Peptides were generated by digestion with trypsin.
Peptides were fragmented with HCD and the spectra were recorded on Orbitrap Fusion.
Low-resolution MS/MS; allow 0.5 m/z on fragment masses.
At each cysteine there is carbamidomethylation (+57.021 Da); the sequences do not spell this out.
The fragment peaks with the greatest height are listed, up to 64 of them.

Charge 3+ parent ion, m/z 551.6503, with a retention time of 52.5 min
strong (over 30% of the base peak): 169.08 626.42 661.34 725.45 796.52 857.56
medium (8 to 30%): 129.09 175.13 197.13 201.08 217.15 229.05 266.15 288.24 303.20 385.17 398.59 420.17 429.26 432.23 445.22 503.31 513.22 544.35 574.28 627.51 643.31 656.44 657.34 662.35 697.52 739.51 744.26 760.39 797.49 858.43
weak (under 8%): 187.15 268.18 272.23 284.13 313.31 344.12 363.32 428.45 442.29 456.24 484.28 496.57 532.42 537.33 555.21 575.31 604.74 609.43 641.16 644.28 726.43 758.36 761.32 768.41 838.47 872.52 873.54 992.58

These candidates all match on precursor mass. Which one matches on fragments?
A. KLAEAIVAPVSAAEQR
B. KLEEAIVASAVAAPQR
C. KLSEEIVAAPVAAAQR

A, namely KLAEAIVAPVSAAEQR. b and y ions matched in the spectrum: 20 for A, 6 for B and 6 for C.

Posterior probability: 0.99
Peak identities: [(175.13, "y1"), (303.20, "y2"), (313.31, "b3"), (363.32, "b7++"), (429.26, "y8++"), (432.23, "y3"), (442.29, "b4"), (503.31, "y4"), (513.22, "b5"), (574.28, "y5"), (575.31, "y5 isotope"), (609.43, "b6-NH3"), (626.42, "b6"), (627.51, "b6 isotope"), (643.31, "y6-H2O"), (661.34, "y6"), (662.35, "y6 isotope"), (697.52, "a7 or y14-H2O++"), (725.45, "b7"), (726.43, "b7 isotope"), (760.39, "y7"), (761.32, "y7 isotope"), (796.52, "b8"), (797.49, "b8 isotope"), (857.56, "y8"), (858.43, "y8 isotope"), (992.58, "b10")]